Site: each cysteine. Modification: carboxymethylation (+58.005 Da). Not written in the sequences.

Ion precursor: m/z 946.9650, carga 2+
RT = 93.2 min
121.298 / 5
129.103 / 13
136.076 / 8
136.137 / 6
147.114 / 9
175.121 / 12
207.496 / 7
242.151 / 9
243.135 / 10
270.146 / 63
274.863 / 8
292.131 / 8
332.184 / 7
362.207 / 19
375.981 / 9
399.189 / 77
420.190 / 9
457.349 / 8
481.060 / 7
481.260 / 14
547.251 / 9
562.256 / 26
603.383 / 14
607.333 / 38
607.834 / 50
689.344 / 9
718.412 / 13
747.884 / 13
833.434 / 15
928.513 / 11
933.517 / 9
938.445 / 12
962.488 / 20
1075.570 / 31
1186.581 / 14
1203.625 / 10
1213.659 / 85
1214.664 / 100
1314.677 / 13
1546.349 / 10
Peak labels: 147.114: y(1), 362.207: y(3), 603.383: y(5), 718.412: y(6), 833.434: y(7), 962.488: y(8), 1075.570: y(9), 1203.625: y(10), 747.884: y(12) 2+, 270.146: b(2), 399.189: b(3), 562.256: b(4), 129.103: y(1)-H2O, 1186.581: y(10)-NH3, 1314.677: y(11)-NH3, 242.151: a(2), 938.445: prec-NH3 2+, 243.135: internal LE, 292.131: internal YQ, 420.190: internal YQQ, 136.076: Y immonium
Leading candidate: (fo)-QLEYQQLEDDKLSQK, probability 0.90
Modifications: formylation on the N-terminus; Formula: C81H129N21O31; Monoisotopic mass: 1891.9163 Da; Bonds covered: 11 of 14; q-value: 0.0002; Organism: Homo sapiens; Measured neutral mass: 1891.915 Da

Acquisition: The sample derives from Homo sapiens. Sample conditions: material: immortalized podocytes, streptavidin pulldown; treatment: BioID bait Cdc42; genotype: wild type. Digestion enzyme: trypsin. Recorded on Orbitrap Fusion.